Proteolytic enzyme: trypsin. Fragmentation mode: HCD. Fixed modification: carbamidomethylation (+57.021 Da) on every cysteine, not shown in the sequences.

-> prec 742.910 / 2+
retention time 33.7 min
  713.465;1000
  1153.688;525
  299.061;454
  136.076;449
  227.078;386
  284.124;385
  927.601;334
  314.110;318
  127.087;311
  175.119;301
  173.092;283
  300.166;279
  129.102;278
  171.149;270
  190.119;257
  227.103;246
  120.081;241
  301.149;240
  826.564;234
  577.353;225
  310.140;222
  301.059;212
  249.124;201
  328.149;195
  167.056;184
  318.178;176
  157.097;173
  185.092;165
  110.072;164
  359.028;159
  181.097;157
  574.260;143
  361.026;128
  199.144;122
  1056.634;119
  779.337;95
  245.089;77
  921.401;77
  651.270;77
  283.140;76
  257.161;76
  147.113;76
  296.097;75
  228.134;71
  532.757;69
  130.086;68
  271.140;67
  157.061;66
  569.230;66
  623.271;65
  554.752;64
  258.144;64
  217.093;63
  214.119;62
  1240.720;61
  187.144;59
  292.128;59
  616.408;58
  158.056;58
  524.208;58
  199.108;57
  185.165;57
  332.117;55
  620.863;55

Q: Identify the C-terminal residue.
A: Arginine, R.

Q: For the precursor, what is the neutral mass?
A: Subtract 1.00728 from the m/z and multiply the result by 2: 1483.805 Da.

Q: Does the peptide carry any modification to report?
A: Yes. Modification entry: carbamylation on the N-terminus.

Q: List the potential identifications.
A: (+43.01)-GGSSPETLPSLLKR (0.99)

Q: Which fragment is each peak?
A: y6 at 713.465, y10 at 1153.688, b3-18 at 227.078, y8 at 927.601, b4-18 at 314.110, y1 at 175.119, y7 at 826.564, y10^2 at 577.353, internal PET-18 at 310.140, internal PET at 328.149, y9 at 1056.634, b3 at 245.089, a3 at 217.093, y11 at 1240.720, y5 at 616.408, b2 at 158.056, b4 at 332.117, y11^2 at 620.863